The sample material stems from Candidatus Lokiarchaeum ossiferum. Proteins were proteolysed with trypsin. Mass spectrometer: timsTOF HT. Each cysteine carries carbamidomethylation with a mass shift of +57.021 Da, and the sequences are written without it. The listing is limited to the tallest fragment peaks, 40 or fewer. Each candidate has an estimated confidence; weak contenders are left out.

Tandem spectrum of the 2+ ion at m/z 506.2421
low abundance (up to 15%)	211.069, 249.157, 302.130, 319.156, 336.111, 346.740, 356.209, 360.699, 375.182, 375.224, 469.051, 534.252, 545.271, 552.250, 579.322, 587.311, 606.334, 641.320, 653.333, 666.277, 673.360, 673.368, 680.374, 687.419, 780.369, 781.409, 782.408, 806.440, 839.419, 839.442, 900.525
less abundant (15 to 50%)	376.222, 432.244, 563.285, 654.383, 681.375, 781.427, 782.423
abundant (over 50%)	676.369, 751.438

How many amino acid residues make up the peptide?
Its length is 9 residues.

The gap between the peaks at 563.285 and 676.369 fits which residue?
The gap is 113.084, which matches leucine or isoleucine (L/I), residue mass 113.084.

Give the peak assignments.
y4 432.244; y5 563.285; y6 676.369; y3-NH3 302.130; y5-H2O 545.271

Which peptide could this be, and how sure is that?
DGYLMLDGK (firm, 99%)